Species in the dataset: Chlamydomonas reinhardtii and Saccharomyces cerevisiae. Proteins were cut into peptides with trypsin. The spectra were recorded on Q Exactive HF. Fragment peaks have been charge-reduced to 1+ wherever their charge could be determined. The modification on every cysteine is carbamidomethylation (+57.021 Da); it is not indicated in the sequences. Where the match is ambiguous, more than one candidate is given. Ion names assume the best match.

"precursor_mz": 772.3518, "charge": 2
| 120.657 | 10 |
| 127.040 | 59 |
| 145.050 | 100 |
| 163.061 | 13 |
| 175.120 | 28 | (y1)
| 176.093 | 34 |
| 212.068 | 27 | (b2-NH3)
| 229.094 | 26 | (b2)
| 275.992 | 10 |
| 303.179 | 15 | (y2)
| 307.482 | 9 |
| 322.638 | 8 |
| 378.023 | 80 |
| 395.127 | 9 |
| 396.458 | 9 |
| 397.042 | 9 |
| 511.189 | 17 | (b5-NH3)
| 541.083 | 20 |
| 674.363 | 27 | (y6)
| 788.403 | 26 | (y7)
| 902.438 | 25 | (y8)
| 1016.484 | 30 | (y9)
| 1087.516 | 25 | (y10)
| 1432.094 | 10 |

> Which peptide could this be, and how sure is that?
1. NNNNANNNGSNLQR, near certain

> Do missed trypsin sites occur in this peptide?
No missed cleavages.